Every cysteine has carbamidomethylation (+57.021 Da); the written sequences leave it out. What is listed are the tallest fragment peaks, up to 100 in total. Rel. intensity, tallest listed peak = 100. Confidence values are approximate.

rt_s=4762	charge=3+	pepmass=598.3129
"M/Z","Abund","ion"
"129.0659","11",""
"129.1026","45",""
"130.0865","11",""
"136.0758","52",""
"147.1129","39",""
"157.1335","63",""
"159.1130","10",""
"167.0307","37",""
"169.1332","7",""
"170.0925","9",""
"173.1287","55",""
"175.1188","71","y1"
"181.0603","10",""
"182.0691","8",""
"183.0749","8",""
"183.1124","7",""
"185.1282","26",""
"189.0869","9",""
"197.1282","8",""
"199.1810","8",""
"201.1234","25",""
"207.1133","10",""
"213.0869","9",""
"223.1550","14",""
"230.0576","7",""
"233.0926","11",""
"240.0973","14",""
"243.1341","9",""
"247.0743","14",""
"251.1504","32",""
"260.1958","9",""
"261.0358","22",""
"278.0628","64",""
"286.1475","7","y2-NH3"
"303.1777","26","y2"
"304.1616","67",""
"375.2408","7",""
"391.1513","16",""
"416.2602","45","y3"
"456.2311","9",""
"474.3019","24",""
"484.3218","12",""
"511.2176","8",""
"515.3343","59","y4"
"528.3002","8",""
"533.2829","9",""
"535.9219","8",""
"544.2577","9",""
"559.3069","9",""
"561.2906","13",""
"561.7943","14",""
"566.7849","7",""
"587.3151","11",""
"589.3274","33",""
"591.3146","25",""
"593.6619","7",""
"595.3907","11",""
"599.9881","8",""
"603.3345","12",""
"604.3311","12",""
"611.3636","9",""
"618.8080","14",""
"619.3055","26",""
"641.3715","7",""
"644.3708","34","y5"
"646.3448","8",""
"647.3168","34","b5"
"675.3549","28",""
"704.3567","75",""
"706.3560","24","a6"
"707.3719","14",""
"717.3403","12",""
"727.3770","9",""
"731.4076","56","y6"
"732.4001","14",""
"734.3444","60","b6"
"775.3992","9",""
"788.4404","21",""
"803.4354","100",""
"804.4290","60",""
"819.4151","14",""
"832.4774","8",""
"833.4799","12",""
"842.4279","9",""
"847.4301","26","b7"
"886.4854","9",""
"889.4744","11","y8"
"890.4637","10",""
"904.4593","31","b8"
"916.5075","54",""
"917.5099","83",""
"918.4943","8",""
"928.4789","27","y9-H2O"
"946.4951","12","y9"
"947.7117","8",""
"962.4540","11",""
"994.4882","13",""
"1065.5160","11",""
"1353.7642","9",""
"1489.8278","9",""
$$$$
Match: FRLDDSLGGTSEVIQR
Reliability: high
Modified residues: none
Theoretical neutral mass: 1791.9115 Da
Share of listed intensity explained: 24%
From protein: Paired amphipathic helix protein Sin3b (SIN3B, O75182)
Location: 526-541
Taxon: Homo sapiens

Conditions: The sample derives from Homo sapiens. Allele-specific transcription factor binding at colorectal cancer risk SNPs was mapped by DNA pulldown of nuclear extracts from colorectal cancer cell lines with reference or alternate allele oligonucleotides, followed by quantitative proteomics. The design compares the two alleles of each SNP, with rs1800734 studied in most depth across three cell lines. Sample conditions: strain: COLO320. The proteins underwent trypsin digestion. Precursor fragmentation: HCD.